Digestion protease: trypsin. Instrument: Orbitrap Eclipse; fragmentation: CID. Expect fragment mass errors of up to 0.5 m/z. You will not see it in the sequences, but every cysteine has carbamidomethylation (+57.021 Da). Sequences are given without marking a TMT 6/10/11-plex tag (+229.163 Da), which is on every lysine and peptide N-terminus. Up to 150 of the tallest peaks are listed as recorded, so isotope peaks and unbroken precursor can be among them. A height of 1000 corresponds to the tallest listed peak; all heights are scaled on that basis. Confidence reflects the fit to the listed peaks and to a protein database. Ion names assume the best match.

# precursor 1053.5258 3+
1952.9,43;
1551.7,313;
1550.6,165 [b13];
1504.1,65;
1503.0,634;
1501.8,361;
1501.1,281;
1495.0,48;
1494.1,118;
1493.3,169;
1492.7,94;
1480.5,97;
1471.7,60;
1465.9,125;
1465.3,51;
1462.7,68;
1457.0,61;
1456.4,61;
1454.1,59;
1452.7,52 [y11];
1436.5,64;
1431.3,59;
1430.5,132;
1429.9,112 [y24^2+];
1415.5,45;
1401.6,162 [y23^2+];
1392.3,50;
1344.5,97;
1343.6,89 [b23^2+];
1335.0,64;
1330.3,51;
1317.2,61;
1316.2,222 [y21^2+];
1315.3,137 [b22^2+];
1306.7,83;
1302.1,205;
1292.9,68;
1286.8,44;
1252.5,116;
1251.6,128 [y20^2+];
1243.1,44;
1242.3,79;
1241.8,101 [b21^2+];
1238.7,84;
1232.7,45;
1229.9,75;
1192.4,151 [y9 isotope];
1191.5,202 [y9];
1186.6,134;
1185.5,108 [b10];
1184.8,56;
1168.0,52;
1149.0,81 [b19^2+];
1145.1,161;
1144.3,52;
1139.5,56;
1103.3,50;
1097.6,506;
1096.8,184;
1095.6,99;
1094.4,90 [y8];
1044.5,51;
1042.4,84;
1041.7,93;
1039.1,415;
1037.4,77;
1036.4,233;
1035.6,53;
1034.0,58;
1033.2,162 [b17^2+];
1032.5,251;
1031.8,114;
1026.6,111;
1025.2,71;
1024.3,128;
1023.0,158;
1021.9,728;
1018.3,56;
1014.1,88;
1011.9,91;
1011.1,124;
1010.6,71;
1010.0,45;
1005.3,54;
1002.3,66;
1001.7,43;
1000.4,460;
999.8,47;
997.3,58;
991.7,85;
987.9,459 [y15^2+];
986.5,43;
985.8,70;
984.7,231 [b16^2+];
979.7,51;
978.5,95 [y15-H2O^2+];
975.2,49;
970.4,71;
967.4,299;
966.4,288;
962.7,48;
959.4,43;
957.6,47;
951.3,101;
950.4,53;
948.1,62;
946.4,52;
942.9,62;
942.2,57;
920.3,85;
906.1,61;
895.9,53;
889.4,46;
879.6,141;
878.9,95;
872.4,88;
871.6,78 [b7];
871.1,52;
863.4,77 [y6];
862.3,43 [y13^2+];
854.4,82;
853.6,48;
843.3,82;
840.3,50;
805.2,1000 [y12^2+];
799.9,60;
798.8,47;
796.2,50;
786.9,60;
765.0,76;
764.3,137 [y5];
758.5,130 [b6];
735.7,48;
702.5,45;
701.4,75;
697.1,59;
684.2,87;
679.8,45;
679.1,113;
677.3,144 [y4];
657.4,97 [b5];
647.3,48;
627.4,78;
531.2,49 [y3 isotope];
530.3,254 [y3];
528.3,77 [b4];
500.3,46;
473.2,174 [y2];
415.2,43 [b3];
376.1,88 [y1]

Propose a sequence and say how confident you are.
AGGIETIANEYSDRCTPACVSFGPK
Certainty: near certain

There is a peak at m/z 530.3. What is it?
m/z 530.3 = y3; the last 3 residues (GPK), charge 1+.

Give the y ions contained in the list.
y1, y2, y3, y4, y5, y6, y8, y9, y11, y12, y13, y15, y20, y21, y23 and y24.

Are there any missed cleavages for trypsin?
Missed after R14; count 1.